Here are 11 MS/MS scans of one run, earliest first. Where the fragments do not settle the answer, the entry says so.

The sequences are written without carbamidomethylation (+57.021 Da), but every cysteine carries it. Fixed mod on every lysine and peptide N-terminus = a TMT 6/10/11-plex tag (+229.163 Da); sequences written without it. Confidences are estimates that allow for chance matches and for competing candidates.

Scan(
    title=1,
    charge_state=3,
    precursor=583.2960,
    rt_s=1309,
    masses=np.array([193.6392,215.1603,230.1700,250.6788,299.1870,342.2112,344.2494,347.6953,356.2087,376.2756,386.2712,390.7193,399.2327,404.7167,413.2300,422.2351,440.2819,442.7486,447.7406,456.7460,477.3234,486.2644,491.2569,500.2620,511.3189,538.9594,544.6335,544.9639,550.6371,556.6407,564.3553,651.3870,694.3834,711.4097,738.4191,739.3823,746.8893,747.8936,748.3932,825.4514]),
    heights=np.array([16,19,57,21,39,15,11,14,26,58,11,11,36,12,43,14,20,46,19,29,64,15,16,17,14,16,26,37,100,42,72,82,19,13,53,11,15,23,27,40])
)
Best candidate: RAAS[Phospho]NNSSSSTK (99%)
Mods: phosphorylation on S4; Theoretical neutral mass: 1746.8667 Da; Bonds covered: 7 of 11; Organism: Plasmodium falciparum; Neutral mass: 1746.866 Da
Identified fragments:
b1²⁺ 193.6392
whole tag 230.1700
b4-H3PO4²⁺ 299.1870
b5-H3PO4²⁺ 356.2087
y1 376.2756
b1 386.2712
y6-NH3²⁺ 404.7167
y6²⁺ 413.2300
b2-NH3 440.2819
b7-H3PO4²⁺ 456.7460
y2 477.3234
b8-H3PO4²⁺ 500.2620
b3-NH3 511.3189
prec-H3PO4³⁺ 550.6371
y3 564.3553
y4 651.3870
b5-H3PO4 711.4097
y5 738.4191
y6 825.4514

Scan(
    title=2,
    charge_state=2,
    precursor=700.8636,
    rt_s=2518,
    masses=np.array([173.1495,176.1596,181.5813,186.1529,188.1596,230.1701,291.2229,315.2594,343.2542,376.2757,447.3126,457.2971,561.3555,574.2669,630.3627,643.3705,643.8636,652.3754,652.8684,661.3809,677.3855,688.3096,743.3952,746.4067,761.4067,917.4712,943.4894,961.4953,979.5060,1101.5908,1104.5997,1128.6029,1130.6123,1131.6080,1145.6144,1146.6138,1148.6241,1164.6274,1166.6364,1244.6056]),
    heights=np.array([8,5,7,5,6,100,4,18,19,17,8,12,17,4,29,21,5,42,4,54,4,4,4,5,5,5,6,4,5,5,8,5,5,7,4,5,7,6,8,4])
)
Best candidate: INTS[Phospho]DNAK (50%); INT[Phospho]SDNAK (45%)
These differ only in where the modification sits.
Organism: Plasmodium falciparum; Neutral mass: 1399.713 Da
Identified fragments, taking the likeliest candidate:
whole tag 230.1701
a1 315.2594
b1 343.2542
y1 376.2757
y2 447.3126
b2 457.2971
y3 561.3555

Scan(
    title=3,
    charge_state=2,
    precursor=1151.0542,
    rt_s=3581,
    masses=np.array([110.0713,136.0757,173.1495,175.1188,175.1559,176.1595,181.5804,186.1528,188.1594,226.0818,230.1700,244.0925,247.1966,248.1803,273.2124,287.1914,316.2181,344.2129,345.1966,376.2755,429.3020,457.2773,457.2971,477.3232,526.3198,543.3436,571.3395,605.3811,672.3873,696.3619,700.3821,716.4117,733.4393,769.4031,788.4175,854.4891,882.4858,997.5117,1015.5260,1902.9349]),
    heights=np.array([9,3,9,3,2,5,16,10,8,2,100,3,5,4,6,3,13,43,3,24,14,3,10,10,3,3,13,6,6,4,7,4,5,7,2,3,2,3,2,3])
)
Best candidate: NLNESIDET[Phospho]NEQQTK (65%); NLNES[Phospho]IDETNEQQTK (35%)
These differ only in where the modification sits.
Organism: Plasmodium falciparum; Neutral mass: 2300.094 Da
Identified fragments, taking the likeliest candidate:
int NE-H2O 226.0818
whole tag 230.1700
int NE 244.0925
a1 316.2181
b1 344.2129
y1 376.2755
a2 429.3020
b2 457.2971
y2 477.3232
a3 543.3436
b3 571.3395
y3 605.3811
a4 672.3873
b4 700.3821
y4-NH3 716.4117
y4 733.4393
b5-H2O 769.4031
b6-H2O 882.4858
b7-H2O 997.5117
b7 1015.5260

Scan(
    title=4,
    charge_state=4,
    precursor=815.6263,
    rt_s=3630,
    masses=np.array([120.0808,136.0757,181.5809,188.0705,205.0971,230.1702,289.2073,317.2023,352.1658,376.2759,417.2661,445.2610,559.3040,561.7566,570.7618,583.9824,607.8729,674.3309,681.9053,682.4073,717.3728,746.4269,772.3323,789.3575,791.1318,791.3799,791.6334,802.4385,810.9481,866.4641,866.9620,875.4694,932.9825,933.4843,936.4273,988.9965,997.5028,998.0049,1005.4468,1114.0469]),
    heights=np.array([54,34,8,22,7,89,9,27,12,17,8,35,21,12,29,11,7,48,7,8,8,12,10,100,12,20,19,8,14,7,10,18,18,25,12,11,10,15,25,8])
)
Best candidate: SQNDDFS[Phospho]YEDEEEMNRNNKK (90%); SQNDDFSY[Phospho]EDEEEMNRNNKK (10%)
These differ only in where the modification sits.
Mods: phosphorylation on S7; Theoretical neutral mass: 3258.4745 Da; Bonds covered: 13 of 19; Organism: Plasmodium falciparum; Neutral mass: 3258.476 Da
Identified fragments, taking the likeliest candidate:
F immonium 120.0808
Y immonium 136.0757
whole tag 230.1702
a1 289.2073
b1 317.2023
y1 376.2759
a2 417.2661
b2 445.2610
b3 559.3040
y10³⁺ 583.9824
y6-NH3²⁺ 607.8729
b4 674.3309
y7²⁺ 681.9053
y7²⁺+i 682.4073
y8²⁺ 746.4269
b5-NH3 772.3323
b5 789.3575
prec-H3PO4⁴⁺ 791.1318
prec-H3PO4⁴⁺+i 791.3799
prec-H3PO4⁴⁺+2i 791.6334
y9-NH3²⁺ 802.4385
y9²⁺ 810.9481
y10-H2O²⁺ 866.4641
y10-NH3²⁺ 866.9620
y10²⁺ 875.4694
y11²⁺ 932.9825
y11²⁺+i 933.4843
b6 936.4273
y12-NH3²⁺ 988.9965
y12²⁺ 997.5028
y12²⁺+i 998.0049
b7-H3PO4 1005.4468

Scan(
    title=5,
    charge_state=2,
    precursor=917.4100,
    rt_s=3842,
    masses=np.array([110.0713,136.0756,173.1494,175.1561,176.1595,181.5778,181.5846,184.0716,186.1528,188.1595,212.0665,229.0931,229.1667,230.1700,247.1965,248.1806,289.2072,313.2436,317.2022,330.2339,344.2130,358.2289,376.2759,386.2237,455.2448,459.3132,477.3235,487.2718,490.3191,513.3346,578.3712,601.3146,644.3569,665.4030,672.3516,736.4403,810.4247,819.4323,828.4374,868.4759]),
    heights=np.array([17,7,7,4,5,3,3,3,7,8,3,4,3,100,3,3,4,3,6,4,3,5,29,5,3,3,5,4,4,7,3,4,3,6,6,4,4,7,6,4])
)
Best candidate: SS[Phospho]SCS[Phospho]SLASTTK (30%); SS[Phospho]SCSS[Phospho]LASTTK (25%); SS[Phospho]S[Phospho]CSSLASTTK (20%); SSSCS[Phospho]S[Phospho]LASTTK (10%)
These differ only in where the modification sits.
Neutral mass: 1832.805 Da
Identified fragments, taking the likeliest candidate:
whole tag 230.1700
a1 289.2072
b1 317.2022
y1 376.2759
b2-H3PO4 386.2237
y2-H2O 459.3132
y2 477.3235
y3 578.3712
y4 665.4030
y5 736.4403

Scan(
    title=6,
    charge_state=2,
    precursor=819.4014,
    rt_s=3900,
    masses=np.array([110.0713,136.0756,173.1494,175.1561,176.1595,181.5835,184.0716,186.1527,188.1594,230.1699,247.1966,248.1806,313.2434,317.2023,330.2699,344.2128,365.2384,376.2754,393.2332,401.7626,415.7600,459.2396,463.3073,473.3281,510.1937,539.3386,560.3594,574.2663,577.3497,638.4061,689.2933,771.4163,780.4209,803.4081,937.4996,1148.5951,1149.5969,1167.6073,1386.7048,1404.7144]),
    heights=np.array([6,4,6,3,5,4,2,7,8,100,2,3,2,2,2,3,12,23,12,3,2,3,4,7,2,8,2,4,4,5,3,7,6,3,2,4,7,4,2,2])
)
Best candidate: YPNS[Phospho]NDVYK (98%)
Mods: phosphorylation on S4; Theoretical neutral mass: 1636.7904 Da; Bonds covered: 4 of 8; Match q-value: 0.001; Organism: Plasmodium falciparum; Neutral mass: 1636.788 Da
Identified fragments:
Y immonium 136.0756
whole tag 230.1699
a1 365.2384
y1 376.2754
b1 393.2332
y2 539.3386
y3 638.4061

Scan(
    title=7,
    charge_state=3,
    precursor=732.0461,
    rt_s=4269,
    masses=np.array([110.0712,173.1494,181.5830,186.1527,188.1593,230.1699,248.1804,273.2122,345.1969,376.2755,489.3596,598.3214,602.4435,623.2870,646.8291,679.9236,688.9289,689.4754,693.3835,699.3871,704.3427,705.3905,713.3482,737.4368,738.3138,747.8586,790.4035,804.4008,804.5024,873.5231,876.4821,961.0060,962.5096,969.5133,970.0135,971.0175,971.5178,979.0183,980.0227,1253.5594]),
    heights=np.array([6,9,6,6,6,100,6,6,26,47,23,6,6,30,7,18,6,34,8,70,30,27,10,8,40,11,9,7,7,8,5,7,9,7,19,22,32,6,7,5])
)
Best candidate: DYDDKQS[Phospho]DSIIK (99%)
Mods: phosphorylation on S7; Theoretical neutral mass: 2193.1175 Da; Bonds covered: 8 of 11; Neutral mass: 2193.116 Da
Identified fragments:
whole tag 230.1699
b1 345.1969
y1 376.2755
y2 489.3596
y3 602.4435
b3 623.2870
b7-H3PO4²⁺ 646.8291
y8-H3PO4²⁺ 679.9236
y4 689.4754
prec-H3PO4³⁺ 699.3871
b8-H3PO4²⁺ 704.3427
y9-H3PO4²⁺ 737.4368
b4 738.3138
b9-H3PO4²⁺ 747.8586
b10-H3PO4²⁺ 804.4008
y5 804.5024
y6-H3PO4 873.5231
y11-H3PO4²⁺ 876.4821

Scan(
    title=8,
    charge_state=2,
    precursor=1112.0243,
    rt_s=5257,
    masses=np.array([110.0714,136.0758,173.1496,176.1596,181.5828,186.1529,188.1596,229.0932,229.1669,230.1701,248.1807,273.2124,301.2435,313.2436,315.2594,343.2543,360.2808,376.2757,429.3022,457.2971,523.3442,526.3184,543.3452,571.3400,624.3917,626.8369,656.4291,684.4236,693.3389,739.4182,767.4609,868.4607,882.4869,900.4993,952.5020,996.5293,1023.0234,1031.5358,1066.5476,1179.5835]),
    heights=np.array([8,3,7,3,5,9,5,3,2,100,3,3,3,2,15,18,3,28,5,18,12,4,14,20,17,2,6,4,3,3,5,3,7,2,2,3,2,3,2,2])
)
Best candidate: LNNIT[Phospho]DNNM[Oxidation]EDTFK (99%)
Mods: phosphorylation on T5 and oxidation on M9; Theoretical neutral mass: 2222.0332 Da; Bonds covered: 9 of 13; Organism: Plasmodium falciparum; Neutral mass: 2222.034 Da
Identified fragments:
int NN 229.0932
whole tag 230.1701
a1 315.2594
b1 343.2543
y1 376.2757
a2 429.3022
b2 457.2971
y2 523.3442
a3 543.3452
b3 571.3400
y3 624.3917
a4 656.4291
b4 684.4236
y4 739.4182
b5-H3PO4 767.4609
y5 868.4607
b6-H3PO4 882.4869
b7-H3PO4 996.5293
y8-CH4SO 1179.5835

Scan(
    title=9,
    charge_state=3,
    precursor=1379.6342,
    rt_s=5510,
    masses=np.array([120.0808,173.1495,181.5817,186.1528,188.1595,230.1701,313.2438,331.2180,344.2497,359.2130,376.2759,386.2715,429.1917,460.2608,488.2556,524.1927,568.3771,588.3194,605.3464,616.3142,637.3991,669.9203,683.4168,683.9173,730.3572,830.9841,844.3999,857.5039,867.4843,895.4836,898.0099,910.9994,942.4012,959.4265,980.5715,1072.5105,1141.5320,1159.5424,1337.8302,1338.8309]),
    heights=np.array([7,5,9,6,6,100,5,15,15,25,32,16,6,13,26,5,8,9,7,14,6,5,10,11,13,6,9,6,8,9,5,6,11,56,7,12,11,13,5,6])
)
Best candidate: EEQNNDLSVFSSNEESNPNNNNS[Phospho]NYILRNDK (20%); EEQNNDLSVFSSNEESNPNNNNSNY[Phospho]ILRNDK (20%); EEQNNDLSVFS[Phospho]SNEESNPNNNNSNYILRNDK (15%); EEQNNDLSVFSS[Phospho]NEESNPNNNNSNYILRNDK (15%)
These differ only in where the modification sits.
Neutral mass: 4135.881 Da
Identified fragments, taking the likeliest candidate:
F immonium 120.0808
whole tag 230.1701
a1 331.2180
b1 359.2130
y1 376.2759
a2 460.2608
b2 488.2556
a3 588.3194
y3 605.3464
b3 616.3142
b4 730.3572
b5 844.3999
y5-NH3 857.5039
b6-NH3 942.4012
b6 959.4265
b7 1072.5105
b8-H2O 1141.5320
b8 1159.5424

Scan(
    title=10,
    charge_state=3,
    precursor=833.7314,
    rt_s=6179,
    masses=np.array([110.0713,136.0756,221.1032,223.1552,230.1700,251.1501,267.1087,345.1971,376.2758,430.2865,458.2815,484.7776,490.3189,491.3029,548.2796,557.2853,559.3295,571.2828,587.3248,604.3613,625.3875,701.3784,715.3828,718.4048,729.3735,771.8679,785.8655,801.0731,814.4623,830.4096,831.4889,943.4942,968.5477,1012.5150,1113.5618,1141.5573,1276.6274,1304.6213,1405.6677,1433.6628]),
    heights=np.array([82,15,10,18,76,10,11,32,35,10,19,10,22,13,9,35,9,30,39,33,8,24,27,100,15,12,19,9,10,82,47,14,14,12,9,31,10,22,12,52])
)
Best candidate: DLEQDIS[Phospho]EYEHINNNK (99%)
Mods: phosphorylation on S7; Theoretical neutral mass: 2498.1732 Da; Bonds covered: 12 of 15; Organism: Plasmodium falciparum; Neutral mass: 2498.172 Da
Identified fragments:
H immonium 110.0713
Y immonium 136.0756
int HI-CO 223.1552
whole tag 230.1700
int HI 251.1501
int EH 267.1087
b1 345.1971
y1 376.2758
a2 430.2865
b2 458.2815
y6²⁺ 484.7776
y2 490.3189
a3 559.3295
b3 587.3248
y3 604.3613
y4-NH3 701.3784
b4 715.3828
y4 718.4048
b11-H3PO4²⁺ 785.8655
prec-H3PO4³⁺ 801.0731
y5-NH3 814.4623
b5 830.4096
y5 831.4889
b6 943.4942
y6 968.5477
b7-H3PO4 1012.5150
b8-H3PO4 1141.5573
b9-H3PO4 1304.6213
b10-H3PO4 1433.6628

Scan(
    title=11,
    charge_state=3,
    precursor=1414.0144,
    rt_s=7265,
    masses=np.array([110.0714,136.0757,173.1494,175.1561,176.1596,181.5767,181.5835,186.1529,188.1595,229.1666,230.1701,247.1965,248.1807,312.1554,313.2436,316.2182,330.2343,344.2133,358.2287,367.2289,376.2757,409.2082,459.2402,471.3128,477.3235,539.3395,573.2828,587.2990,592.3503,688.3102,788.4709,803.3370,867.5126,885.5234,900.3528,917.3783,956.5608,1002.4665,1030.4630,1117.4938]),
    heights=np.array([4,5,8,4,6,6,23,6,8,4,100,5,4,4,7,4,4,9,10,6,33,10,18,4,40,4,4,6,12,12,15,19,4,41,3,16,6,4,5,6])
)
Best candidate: NDNDDNISLEELQKIDSDENDES[Phospho]LAPPVDTK (50%); NDNDDNISLEELQKIDS[Phospho]DENDESLAPPVDTK (40%)
These differ only in where the modification sits.
Organism: Plasmodium falciparum; Neutral mass: 4239.021 Da
Identified fragments, taking the likeliest candidate:
whole tag 230.1701
int PVD 312.1554
a1 316.2182
b1 344.2133
y1 376.2757
int PPVD 409.2082
b2 459.2402
y2 477.3235
b3 573.2828
y3 592.3503
b4 688.3102
y5 788.4709
b5 803.3370
y6-H2O 867.5126
y6 885.5234
b6-NH3 900.3528
b6 917.3783
y7 956.5608
a7 1002.4665
b7 1030.4630
b8 1117.4938

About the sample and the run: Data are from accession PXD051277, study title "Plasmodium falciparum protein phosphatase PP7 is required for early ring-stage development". Source organism: Plasmodium falciparum 3D7. Sample conditions: strain: 3D7 DiCre PP7-HA:loxP; material: schizonts (saponin-lysed parasite pellet); medium: RPMI 1640 with Albumax II in human erythrocytes; extract: SMOAC phosphopeptide enrichment, basic reversed-phase fractionation; tmt channels: vehicle (DMSO) vs rapamycin-induced PP7 disruption, 5 each; fraction: fraction 4. The digesting enzyme was trypsin. Spectra were recorded on Orbitrap Eclipse using HCD fragmentation.